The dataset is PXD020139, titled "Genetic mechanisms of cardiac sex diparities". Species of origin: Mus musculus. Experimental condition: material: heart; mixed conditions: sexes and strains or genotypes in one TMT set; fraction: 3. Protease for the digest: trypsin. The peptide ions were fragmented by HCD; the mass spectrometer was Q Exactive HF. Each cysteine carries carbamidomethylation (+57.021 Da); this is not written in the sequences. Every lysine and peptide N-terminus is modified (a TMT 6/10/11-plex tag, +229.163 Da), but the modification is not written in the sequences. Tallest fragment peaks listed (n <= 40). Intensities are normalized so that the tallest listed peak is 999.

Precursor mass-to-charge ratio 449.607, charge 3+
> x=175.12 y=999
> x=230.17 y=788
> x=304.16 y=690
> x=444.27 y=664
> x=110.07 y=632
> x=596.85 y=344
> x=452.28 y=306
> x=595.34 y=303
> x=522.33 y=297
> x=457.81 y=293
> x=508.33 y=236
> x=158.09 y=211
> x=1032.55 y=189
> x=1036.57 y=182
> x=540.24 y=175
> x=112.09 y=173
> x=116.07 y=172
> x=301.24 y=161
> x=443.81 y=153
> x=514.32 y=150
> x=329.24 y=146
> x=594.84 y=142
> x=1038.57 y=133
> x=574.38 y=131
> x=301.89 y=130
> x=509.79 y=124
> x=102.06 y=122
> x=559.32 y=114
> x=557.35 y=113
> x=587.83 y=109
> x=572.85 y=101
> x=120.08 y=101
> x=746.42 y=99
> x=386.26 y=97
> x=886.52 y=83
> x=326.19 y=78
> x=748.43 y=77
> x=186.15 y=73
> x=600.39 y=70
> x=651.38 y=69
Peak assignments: y1+ at 175.12, y2+ at 304.16, y5++ at 452.28, y6++ at 509.79, b1+ at 329.24, b2+ at 444.27, b3+ at 557.35, b4++ at 457.81, b5++ at 522.33, y1-NH3+ at 158.09, y5-NH3+ at 886.52, a1+ at 301.24, LKE internal at 600.39, immonium E at 102.06, immonium R-NH3 at 112.09, intact tag at 230.17
Call: VDLKEER, firm, 99%
Molecular formula: C53[13C]8H105N13[15N]2O18; Calculated mass: 1345.7971 Da; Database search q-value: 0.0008; Source protein: Cardiomyopathy-associated protein 5 (Cmya5, Q70KF4); Position in protein: 2438-2444; Species: Mus musculus; Precursor neutral mass: 1345.799 Da; Residues the ladder does not order: none